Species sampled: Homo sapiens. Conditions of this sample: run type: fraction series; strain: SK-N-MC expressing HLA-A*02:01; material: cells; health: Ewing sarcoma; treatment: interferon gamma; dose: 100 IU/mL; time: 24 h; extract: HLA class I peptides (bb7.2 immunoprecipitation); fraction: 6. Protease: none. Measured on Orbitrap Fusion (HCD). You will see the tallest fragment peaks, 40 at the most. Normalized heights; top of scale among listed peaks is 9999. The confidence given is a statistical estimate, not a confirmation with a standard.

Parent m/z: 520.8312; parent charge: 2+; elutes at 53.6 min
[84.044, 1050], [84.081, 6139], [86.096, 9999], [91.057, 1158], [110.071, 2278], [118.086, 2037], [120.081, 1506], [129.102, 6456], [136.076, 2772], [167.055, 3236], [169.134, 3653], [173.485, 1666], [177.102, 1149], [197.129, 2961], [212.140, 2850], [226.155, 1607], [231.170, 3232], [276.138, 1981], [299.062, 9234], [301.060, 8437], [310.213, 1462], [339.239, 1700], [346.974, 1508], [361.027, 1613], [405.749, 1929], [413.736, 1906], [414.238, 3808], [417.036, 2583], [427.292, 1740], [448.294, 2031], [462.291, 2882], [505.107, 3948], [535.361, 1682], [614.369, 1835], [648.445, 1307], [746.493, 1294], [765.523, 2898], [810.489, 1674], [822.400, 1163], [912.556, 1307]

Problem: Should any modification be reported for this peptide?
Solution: Yes, the peptide has oxidation on M2.

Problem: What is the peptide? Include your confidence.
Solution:
1. KM(ox)PKIPVLV (confidence 0.99)

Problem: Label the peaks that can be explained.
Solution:
118.086,y(1)
231.170,y(2)
427.292,y(4)
765.523,y(7)
912.556,y(8)
276.138,b(2)
614.369,b(5)
810.489,b(7)
405.749,b(7)^2
462.291,b(8)^2
212.140,b(2)-64
746.493,b(7)-64
310.213,IPV internal
339.239,PKI internal
535.361,PKIPV internal
648.445,PKIPVL internal
84.081,K-17 immonium
86.096,L/I immonium